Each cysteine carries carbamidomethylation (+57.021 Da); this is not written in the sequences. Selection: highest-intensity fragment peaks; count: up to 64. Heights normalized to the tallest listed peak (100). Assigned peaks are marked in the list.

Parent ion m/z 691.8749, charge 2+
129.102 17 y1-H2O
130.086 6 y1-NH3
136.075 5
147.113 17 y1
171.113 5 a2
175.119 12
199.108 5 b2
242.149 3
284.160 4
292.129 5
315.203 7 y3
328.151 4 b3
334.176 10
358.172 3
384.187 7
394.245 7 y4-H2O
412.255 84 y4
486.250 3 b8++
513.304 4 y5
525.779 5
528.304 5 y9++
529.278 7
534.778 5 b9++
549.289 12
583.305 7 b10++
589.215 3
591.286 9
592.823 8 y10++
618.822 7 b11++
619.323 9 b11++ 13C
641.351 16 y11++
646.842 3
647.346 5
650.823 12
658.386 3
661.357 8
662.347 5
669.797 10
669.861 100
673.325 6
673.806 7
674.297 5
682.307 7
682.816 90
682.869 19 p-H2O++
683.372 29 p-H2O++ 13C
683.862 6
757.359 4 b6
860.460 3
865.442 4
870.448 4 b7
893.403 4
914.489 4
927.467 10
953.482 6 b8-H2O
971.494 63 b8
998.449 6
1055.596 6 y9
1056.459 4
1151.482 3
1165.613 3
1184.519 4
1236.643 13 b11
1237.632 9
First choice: TPESWRLTPPAK
Conf.: 0.99
Next best: none found
PTMs: none | Formula: C63H99N17O18 | Bonds covered: 9 of 11 | Precursor neutral mass: 1381.735 Da | Order taken from the database: S4-R6

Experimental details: The sample: run type: standard. Ions fragmented via HCD. Sample: chemically synthesised peptides.